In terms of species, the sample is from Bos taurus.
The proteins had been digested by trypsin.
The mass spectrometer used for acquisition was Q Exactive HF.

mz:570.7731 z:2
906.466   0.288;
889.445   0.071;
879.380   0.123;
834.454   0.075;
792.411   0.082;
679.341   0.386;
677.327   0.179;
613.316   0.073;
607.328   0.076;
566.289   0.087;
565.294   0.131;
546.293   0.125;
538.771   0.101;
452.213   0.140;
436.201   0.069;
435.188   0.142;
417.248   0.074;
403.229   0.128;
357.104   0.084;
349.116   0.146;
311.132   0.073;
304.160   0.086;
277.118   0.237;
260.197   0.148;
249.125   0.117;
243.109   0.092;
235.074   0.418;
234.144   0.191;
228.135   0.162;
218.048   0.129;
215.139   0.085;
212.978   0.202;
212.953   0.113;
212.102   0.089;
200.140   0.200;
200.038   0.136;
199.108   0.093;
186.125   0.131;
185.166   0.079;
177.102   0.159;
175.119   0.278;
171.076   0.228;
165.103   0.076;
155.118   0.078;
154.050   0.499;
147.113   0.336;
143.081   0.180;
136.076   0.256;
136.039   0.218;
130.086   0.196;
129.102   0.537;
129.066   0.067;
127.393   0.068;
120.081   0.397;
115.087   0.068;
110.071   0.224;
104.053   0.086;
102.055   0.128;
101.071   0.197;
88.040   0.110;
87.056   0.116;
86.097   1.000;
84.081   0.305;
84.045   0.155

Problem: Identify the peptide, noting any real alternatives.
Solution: SM[Oxidation]NINLW[Dioxidation]SK - 90%

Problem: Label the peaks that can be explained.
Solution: 84.081 (Imm-K-NH3), 86.097 (Imm-L/I), 87.056 (Imm-N), 104.053 (Imm-M), 129.102 (y1-H2O), 130.086 (y1-NH3), 147.113 (y1), 171.076 (b2-CH4SO), 234.144 (y2), 235.074 (b2), 349.116 (b3), 435.188 (y3-NH3), 452.213 (y3), 538.771 (precursor-CH4SO(2+)), 565.294 (y4), 679.341 (y5), 889.445 (y7-NH3), 906.466 (y7)

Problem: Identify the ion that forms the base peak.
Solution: The annotation at m/z 86.097 is Imm-L/I, which stands for the immonium ion of leucine or isoleucine.